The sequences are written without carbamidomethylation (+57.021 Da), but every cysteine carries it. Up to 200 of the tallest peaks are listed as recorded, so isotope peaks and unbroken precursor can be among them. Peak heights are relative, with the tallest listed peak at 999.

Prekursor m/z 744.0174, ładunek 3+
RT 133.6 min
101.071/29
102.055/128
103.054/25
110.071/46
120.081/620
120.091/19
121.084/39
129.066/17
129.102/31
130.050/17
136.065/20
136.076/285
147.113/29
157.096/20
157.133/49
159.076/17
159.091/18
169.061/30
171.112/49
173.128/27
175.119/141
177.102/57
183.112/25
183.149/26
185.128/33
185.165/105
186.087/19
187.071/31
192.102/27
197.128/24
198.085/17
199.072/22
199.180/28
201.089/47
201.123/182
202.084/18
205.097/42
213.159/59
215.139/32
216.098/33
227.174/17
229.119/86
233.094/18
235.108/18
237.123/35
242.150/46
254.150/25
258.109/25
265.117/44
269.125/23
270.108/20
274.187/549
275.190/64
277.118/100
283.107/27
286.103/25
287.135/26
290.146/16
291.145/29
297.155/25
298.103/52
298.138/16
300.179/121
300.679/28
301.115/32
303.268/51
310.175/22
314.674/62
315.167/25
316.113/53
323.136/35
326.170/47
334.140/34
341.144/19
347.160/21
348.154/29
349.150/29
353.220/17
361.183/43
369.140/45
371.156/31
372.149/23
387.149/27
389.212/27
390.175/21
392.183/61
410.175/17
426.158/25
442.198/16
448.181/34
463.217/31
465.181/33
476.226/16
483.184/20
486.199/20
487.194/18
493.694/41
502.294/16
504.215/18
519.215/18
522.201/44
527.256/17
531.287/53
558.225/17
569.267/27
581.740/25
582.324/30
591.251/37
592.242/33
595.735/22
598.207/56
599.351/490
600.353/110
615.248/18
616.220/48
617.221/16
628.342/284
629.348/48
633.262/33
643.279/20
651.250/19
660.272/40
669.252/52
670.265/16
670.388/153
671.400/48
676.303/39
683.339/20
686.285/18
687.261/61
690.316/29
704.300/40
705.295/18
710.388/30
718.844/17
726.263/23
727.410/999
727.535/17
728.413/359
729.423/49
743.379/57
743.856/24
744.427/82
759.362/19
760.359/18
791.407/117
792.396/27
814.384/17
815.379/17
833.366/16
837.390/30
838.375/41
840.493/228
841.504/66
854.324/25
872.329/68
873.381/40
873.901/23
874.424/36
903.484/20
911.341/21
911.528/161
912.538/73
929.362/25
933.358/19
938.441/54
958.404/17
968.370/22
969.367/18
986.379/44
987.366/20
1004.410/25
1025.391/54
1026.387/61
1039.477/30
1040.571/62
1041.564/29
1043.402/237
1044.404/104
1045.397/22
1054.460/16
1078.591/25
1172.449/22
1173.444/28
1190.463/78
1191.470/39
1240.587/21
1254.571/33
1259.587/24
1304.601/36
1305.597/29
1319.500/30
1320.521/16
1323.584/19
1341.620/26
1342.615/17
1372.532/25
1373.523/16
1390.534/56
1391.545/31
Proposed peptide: EGEAGGDAGQGGGFEALGAPLDVR
Probability correct: 99%
PTMs: none
Backbone bonds with an ion: 19 of 23
Protein's organism: Homo sapiens
Neutral mass: 2229.030 Da
Ions assigned:
- imm Q, 101.071
- a1, 102.055
- imm F, 120.081
- imm F isotope, 121.084
- internal-AG, 129.066
- internal-AL-CO, 157.133
- a2, 159.076
- b2-H2O, 169.061
- internal-LG, 171.112
- y1, 175.119
- internal-GF-CO, 177.102
- internal-AL, 185.128
- internal-GQ, 186.087
- b2, 187.071
- internal-GF, 205.097
- internal-ALG, 242.150
- internal-GEA, 258.109
- y2, 274.187
- y2 isotope, 275.190
- internal-FE, 277.118
- b3-H2O, 298.103
- y5²⁺, 300.179
- y5²⁺ isotope, 300.679
- internal-AGGD, 301.115
- b3, 316.113
- internal-PLD, 326.170
- internal-GFE, 334.140
- internal-FEA, 348.154
- b4-H2O, 369.140
- internal-DAGQ, 372.149
- b4, 387.149
- y3, 389.212
- b5-H2O, 426.158
- b6-H2O, 483.184
- y4, 502.294
- y5-NH3, 582.324
- b7-H2O, 598.207
- y5, 599.351
- y5 isotope, 600.353
- b7, 616.220
- b7 isotope, 617.221
- b8-H2O, 669.252
- y6, 670.388
- b8, 687.261
- y7-NH3, 710.388
- b9-H2O, 726.263
- y7, 727.410
- y7 isotope, 728.413
- y7 2nd isotope, 729.423
- y8, 840.493
- y8 isotope, 841.504
- b10-H2O, 854.324
- b10, 872.329
- b11-H2O, 911.341
- y9, 911.528
- y9 isotope, 912.538
- b11, 929.362
- b12-H2O, 968.370
- b12-H2O isotope, 969.367
- b12, 986.379
- b13-H2O, 1025.391
- b13-H2O isotope, 1026.387
- y10, 1040.571
- b13, 1043.402
- b13 isotope, 1044.404
- b14-H2O, 1172.449
- b14-NH3, 1173.444
- b14, 1190.463
- b14 isotope, 1191.470
- b15, 1319.500
- b16-H2O, 1372.532
- b16, 1390.534
- b16 isotope, 1391.545
Further peaks fit a co-eluting peptide: DLYANTVLSGGTTM[+15.9949]YPGIADR (3+, m/z 744.36): b2 229.119, y2 290.146, y3 361.183, b3 392.183, b4 463.217, y5 531.287, y6 628.342, y7 791.407, y8 938.441, y12 1254.571

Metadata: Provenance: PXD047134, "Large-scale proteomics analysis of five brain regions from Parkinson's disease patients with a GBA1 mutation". The sample is from Homo sapiens. Sample details: material: brain tissue; clinical group: idiopathic Parkinson's disease. Peptides were produced with trypsin as the protease. The peptide ions were fragmented by HCD; the mass spectrometer was Q Exactive HF.